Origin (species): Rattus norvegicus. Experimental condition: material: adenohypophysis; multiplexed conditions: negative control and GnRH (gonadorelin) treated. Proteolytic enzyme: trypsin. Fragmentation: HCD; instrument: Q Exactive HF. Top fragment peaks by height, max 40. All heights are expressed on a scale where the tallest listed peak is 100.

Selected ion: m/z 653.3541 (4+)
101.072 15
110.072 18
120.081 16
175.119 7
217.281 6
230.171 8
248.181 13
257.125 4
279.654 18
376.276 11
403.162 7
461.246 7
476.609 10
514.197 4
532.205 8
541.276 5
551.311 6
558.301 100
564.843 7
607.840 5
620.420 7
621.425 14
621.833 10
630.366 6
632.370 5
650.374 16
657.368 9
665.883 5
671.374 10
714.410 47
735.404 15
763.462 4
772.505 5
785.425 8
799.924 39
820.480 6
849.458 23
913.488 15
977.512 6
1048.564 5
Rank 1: [+229.1629]-GYTVLGVEGHVQEVQQVPASQR
Posterior probability: 0.99
Monoisotopic mass: 2609.3765 Da | Error: +4.1 ppm | Intensity explained: 65% | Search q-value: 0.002 | Taxon: Rattus norvegicus | Measured neutral mass: 2609.387 Da | Order not fixed by the main ion series: G1-V4, V7-H10, A19-Q21
Annotated peaks:
101.072 15 imm Q
110.072 18 imm H
120.081 16 ?
175.119 7 y1
217.281 6 ?
230.171 8 whole tag
248.181 13 ?
257.125 4 internal QQ
279.654 18 y5^2
376.276 11 ?
403.162 7 ?
461.246 7 y4
476.609 10 ?
514.197 4 ?
532.205 8 ?
541.276 5 y5-NH3
551.311 6 ?
558.301 100 y5
564.843 7 ?
607.840 5 ?
620.420 7 ?
621.425 14 ?
621.833 10 b10^2
630.366 6 ?
632.370 5 ?
650.374 16 b4
657.368 9 y6
665.883 5 ?
671.374 10 b11^2
714.410 47 ?
735.404 15 b12^2
763.462 4 b5
772.505 5 ?
785.425 8 y7
799.924 39 b13^2
820.480 6 b6
849.458 23 b14^2
913.488 15 y8
977.512 6 b16^2
1048.564 5 ?